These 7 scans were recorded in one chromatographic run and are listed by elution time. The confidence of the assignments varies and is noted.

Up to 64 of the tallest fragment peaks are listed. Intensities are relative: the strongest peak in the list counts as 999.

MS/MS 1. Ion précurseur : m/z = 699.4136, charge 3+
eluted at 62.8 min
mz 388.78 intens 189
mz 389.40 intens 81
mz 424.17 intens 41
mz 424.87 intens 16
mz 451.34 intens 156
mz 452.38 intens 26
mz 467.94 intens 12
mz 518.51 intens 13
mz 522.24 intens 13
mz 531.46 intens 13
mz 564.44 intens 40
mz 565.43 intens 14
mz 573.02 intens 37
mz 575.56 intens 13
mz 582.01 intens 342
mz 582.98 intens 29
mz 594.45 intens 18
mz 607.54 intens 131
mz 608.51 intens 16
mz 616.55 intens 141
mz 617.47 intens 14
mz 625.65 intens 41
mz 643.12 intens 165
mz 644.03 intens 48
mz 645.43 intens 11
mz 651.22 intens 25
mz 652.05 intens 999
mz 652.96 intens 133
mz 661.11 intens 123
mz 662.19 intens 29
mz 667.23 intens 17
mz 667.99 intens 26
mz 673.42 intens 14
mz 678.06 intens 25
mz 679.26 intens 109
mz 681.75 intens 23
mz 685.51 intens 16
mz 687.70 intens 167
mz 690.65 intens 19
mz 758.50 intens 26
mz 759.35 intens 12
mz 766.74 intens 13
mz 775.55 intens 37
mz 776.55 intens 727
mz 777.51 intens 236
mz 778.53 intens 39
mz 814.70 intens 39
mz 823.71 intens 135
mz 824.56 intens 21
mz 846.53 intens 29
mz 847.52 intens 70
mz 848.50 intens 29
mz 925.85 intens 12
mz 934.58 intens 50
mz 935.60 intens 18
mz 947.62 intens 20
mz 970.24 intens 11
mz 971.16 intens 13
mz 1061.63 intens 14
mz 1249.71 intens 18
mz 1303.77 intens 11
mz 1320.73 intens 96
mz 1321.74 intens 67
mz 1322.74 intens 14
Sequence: [TMTpro]-LSR[Deamidated]LATNTSAPDLK[TMTpro] 90%
PTMs: a TMTpro tag on the N-terminus, citrullination on R3 and a TMTpro tag on K14; Precursor error: +2.6 ppm; Matched intensity: 68%; Species: Homo sapiens
Peak identities: {"y1": 451.34, "y1 M+1": 452.38, "y2": 564.44, "y2 M+1": 565.43, "b8-H2O²⁺": 573.02, "b8²⁺": 582.01, "b9-H2O²⁺": 616.55, "b10-H2O²⁺": 652.05, "b10²⁺": 661.11, "y3": 679.26, "b4": 775.55, "y4": 776.55, "y4 M+1": 777.51, "b13²⁺": 823.71, "b5": 846.53, "y5": 847.52, "y5 M+1": 848.50, "y6": 934.58, "y6 M+1": 935.60, "b7": 1061.63, "b9": 1249.71, "b10": 1320.73}

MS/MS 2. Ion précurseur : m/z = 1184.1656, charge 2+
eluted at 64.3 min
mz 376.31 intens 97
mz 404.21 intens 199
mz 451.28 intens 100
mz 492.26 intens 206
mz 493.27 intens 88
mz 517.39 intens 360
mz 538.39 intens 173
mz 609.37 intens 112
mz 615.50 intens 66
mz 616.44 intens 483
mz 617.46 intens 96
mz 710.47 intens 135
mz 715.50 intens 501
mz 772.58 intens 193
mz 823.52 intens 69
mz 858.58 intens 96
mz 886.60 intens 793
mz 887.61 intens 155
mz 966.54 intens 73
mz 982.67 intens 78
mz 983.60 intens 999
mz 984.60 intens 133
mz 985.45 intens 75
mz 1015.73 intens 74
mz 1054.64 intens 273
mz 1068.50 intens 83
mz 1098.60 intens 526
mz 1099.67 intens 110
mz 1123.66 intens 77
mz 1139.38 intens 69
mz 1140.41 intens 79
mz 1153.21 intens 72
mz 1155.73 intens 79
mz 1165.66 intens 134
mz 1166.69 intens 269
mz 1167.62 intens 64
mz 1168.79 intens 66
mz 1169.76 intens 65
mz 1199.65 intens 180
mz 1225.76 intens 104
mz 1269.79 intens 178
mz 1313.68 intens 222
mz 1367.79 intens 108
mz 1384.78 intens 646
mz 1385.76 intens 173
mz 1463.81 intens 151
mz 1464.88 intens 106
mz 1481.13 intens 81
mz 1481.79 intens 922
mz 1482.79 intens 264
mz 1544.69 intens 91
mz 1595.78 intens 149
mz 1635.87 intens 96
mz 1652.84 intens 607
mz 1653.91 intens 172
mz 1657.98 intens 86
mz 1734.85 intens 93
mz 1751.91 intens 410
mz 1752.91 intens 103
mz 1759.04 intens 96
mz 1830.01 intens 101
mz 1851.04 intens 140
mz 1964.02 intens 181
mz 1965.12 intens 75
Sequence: [TMTpro]-VIVVGNPANTN[Deamidated]C[Carbamidomethyl]LTASK[TMTpro] 99%
PTMs: a TMTpro tag on the N-terminus, deamidation on N11, carbamidomethylation on C12 and a TMTpro tag on K17; Precursor error: +1.8 ppm; Matched intensity: 84%; Species: Homo sapiens
Peak identities: {"a1": 376.31, "b1": 404.21, "y1": 451.28, "b2": 517.39, "y2": 538.39, "y3": 609.37, "b3": 616.44, "b3 M+1": 617.46, "y4": 710.47, "b4": 715.50, "b5": 772.58, "y5": 823.52, "a6": 858.58, "b6": 886.60, "b6 M+1": 887.61, "y16²⁺": 982.67, "y6 or b7": 983.60, "b8": 1054.64, "y7": 1098.60, "y7 M+1": 1099.67, "b9": 1168.79, "y8": 1199.65, "b10": 1269.79, "y9": 1313.68, "b11-NH3": 1367.79, "y10 or b11": 1384.78, "y11-H2O": 1463.81, "y11-H2O M+1": 1464.88, "y11": 1481.79, "y11 M+1": 1482.79, "b12": 1544.69, "y12": 1595.78, "y13-NH3": 1635.87, "y13": 1652.84, "y13 M+1": 1653.91, "b13": 1657.98, "y14-NH3": 1734.85, "y14": 1751.91, "y14 M+1": 1752.91, "b14": 1759.04, "b15": 1830.01, "y15": 1851.04, "y16": 1964.02, "y16 M+1": 1965.12}

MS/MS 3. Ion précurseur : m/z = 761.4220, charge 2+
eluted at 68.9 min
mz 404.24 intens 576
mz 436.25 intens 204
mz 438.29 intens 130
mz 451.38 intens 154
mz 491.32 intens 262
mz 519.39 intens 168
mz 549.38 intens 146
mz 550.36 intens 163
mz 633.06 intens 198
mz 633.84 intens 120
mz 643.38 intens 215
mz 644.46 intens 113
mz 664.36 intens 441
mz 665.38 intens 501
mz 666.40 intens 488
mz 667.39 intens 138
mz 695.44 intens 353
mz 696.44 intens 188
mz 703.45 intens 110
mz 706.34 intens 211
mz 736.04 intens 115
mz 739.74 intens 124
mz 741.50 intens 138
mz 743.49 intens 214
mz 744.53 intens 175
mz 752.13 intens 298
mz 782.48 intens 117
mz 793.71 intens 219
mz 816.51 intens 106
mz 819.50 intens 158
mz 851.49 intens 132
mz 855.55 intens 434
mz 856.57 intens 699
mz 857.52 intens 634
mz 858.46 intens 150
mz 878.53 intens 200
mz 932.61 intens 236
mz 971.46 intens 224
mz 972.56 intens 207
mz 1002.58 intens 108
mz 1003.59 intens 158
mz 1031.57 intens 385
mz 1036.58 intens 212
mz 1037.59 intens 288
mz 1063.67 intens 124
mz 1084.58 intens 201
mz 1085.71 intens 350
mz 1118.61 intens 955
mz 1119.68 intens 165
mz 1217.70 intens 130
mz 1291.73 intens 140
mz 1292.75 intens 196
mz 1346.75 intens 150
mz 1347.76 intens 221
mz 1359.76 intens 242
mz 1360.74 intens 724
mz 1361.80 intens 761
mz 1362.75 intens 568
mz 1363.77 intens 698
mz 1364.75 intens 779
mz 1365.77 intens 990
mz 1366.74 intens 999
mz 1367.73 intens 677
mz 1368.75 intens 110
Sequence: [TMTpro]-WSQLLAN[Deamidated]SAAR 99%
PTMs: a TMTpro tag on the N-terminus and deamidation on N7; Precursor error: +1.5 ppm; Matched intensity: 20%; Species: Homo sapiens
Peak identities: {"y4": 404.24, "b1": 491.32, "y5": 519.39, "a2": 550.36, "y7": 703.45, "b3": 706.34, "y8": 816.51, "b4": 819.50, "b5": 932.61, "b6": 1003.59, "y10": 1031.57, "b7": 1118.61, "b7 M+1": 1119.68, "b10": 1347.76}

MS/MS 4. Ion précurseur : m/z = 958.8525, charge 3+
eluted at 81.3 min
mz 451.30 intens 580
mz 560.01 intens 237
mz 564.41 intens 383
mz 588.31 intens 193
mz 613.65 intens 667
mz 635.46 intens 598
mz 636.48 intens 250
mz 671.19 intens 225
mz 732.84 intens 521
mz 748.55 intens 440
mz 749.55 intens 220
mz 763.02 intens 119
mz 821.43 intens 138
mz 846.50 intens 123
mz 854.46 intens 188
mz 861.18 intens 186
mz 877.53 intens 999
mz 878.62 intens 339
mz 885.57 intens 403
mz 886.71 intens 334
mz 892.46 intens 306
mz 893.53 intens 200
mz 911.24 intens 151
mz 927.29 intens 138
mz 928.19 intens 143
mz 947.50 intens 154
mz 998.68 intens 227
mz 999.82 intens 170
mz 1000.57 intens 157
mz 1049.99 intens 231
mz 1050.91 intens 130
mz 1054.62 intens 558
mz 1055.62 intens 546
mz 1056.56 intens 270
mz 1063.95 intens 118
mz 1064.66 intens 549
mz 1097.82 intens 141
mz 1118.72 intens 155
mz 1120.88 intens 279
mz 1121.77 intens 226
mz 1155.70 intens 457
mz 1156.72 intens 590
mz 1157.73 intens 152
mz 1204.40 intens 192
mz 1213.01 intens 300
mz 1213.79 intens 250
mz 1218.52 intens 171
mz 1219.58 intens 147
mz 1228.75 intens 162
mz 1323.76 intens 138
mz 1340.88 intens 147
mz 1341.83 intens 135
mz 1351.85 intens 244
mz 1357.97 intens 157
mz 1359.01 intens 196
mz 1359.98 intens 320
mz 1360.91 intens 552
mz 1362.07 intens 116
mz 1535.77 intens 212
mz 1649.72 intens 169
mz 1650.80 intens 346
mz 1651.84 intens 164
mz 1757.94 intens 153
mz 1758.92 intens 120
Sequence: [TMTpro]-DSNSLAYYNMAN[Deamidated]GAVIHLALK[TMTpro] 95%
PTMs: a TMTpro tag on the N-terminus, deamidation on N12 and a TMTpro tag on K21; Precursor error: +4.0 ppm; Matched intensity: 41%; Species: Homo sapiens
Peak identities: {"y1": 451.30, "y2": 564.41, "y9²⁺": 613.65, "y3": 635.46, "y3 M+1": 636.48, "y10²⁺": 671.19, "b10²⁺": 732.84, "y4": 748.55, "y4 M+1": 749.55, "b5": 821.43, "y5": 885.57, "b6": 892.46, "b6 M+1": 893.53, "y6": 998.68, "y6 M+1": 999.82, "b17²⁺": 1063.95, "y7": 1097.82, "y18-H2O²⁺": 1118.72, "b18²⁺": 1120.88, "b20²⁺": 1213.01, "b8": 1218.52, "b8 M+1": 1219.58, "y10-NH3": 1323.76, "y10": 1340.88, "y10 M+1": 1341.83, "b12": 1649.72}

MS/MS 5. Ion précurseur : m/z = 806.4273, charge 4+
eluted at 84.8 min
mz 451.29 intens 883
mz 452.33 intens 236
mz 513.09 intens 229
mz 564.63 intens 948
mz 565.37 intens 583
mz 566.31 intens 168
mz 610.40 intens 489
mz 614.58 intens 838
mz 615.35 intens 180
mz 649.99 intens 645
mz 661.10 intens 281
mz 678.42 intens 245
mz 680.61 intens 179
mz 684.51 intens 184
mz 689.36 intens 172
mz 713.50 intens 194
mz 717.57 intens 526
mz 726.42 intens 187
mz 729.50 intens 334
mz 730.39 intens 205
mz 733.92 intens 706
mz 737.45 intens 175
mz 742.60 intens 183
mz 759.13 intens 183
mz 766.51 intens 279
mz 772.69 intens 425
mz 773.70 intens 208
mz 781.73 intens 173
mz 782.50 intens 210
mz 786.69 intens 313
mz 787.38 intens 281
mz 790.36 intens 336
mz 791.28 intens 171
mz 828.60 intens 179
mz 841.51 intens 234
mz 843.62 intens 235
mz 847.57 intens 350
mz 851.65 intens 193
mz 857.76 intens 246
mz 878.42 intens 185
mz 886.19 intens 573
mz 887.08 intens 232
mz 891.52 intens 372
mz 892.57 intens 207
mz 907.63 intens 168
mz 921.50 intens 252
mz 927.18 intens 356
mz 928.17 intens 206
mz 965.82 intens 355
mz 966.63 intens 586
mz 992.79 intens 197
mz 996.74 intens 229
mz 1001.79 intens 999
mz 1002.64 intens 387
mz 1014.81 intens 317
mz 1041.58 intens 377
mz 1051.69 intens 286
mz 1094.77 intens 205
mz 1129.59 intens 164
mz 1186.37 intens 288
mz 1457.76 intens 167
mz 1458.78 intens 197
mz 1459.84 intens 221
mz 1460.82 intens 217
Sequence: [TMTpro]-ATTLGVSSDSPGTTTLAQQVSGPVN[Deamidated]TTVAR selected as M+1 40%; or [TMTpro]-ATTLGVSSDSPGTTTLAQQ[Deamidated]VSGPVNTTVAR selected as M+1 10%
Peak identities under the best match: {"b6": 847.57}

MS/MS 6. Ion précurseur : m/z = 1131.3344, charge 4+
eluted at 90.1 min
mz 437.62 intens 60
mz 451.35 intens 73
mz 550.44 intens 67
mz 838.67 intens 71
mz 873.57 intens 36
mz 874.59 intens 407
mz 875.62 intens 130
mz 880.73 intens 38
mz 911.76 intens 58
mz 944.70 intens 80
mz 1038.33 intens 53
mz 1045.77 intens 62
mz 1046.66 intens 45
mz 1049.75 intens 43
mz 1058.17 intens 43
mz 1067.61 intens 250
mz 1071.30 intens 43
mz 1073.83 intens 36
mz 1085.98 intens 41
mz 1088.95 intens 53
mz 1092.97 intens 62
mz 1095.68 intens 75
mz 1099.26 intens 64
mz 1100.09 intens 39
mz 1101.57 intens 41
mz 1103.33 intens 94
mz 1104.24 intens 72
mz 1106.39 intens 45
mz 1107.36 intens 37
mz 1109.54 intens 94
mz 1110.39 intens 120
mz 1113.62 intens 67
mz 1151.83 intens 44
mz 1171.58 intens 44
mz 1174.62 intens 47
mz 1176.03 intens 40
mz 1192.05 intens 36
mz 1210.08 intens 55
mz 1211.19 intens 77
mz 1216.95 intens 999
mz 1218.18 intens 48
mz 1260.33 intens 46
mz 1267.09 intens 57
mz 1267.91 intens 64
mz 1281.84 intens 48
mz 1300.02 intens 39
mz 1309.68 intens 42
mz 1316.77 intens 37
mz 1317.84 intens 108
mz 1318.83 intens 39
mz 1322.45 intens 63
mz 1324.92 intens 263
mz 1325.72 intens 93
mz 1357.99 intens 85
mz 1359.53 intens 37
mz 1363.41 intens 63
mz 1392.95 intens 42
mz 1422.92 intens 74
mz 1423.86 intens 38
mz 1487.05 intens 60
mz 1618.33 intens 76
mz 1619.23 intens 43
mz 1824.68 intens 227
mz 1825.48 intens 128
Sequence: [TMTpro]-QTRPVQSWLC[Carbamidomethyl]DPDAMEQGETPLTM[Oxidation]LQSQVPNIVK[TMTpro] selected as M+1 85%
PTMs: a TMTpro tag on the N-terminus, carbamidomethylation on C10, oxidation on M24 and a TMTpro tag on K34; Matched intensity: 43%; Species: Homo sapiens
Peak identities: {"y1": 451.35, "y2": 550.44, "b11²⁺": 838.67, "y5": 874.59, "y5 M+1": 875.62, "b15²⁺": 1045.77, "b16²⁺": 1110.39, "y19²⁺": 1216.95, "b19²⁺": 1267.09, "y9": 1316.77, "y21²⁺ or b20²⁺": 1317.84, "b22²⁺": 1422.92, "b29²⁺": 1824.68}

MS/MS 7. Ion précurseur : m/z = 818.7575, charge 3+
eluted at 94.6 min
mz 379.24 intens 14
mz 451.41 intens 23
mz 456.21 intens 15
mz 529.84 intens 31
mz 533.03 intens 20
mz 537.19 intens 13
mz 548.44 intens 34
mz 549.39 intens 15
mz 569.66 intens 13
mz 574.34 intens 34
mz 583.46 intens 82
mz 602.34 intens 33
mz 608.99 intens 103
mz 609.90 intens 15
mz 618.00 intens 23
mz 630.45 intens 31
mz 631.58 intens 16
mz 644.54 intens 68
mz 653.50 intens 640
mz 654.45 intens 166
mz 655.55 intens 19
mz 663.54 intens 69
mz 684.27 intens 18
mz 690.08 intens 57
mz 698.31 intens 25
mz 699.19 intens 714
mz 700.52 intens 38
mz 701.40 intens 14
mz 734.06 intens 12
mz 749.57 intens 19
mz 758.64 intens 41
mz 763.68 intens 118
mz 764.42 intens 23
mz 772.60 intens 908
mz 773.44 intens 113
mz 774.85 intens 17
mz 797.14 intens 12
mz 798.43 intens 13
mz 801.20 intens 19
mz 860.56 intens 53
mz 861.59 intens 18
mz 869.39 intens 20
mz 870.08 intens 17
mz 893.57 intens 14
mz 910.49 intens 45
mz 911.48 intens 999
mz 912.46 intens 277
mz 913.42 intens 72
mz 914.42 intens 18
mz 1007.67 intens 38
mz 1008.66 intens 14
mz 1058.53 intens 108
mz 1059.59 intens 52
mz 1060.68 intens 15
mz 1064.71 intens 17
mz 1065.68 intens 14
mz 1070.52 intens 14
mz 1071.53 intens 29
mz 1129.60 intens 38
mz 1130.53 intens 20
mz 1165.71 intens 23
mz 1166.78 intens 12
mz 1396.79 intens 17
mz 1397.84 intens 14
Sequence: [TMTpro]-IVITEFGTC[Carbamidomethyl]AFPDPC[Trioxidation]K[TMTpro] 90%
PTMs: a TMTpro tag on the N-terminus, carbamidomethylation on C9, trioxidation on C15 and a TMTpro tag on K16; Precursor error: +1.6 ppm; Matched intensity: 68%; Species: Homo sapiens
Peak identities: {"y1": 451.41, "y6²⁺": 529.84, "b8-H2O²⁺": 574.34, "b8²⁺": 583.46, "y2": 602.34, "b3": 630.45, "b3 M+1": 631.58, "b9²⁺": 663.54, "b10-H2O²⁺": 690.08, "b10²⁺": 699.19, "b11-H2O²⁺": 763.68, "b11²⁺": 772.60, "b5": 860.56, "b5 M+1": 861.59, "b13-H2O²⁺": 869.39, "y5": 911.48, "y5 M+1": 912.46, "b6": 1007.67, "b6 M+1": 1008.66, "y6": 1058.53, "y6 M+1": 1059.59, "y7": 1129.60, "y7 M+1": 1130.53, "b8": 1165.71, "b8 M+1": 1166.78, "b10": 1396.79, "b10 M+1": 1397.84}

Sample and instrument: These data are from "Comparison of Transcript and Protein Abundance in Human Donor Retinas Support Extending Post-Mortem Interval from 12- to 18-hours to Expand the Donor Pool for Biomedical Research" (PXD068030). The sample derives from Homo sapiens. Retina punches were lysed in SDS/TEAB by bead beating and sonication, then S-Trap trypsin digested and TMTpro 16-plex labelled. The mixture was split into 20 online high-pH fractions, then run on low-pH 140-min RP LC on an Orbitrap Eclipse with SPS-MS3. Sample conditions: material: retina (macular punch inferior to fovea); mixed in multiplex: post-mortem interval 12 h and 18 h, 7 donors; fraction: high pH fraction 30% acetonitrile. The digesting enzyme was trypsin. Which instrument and fragmentation? Orbitrap Eclipse and CID. The fragment scans are low resolution (about ±0.5 m/z).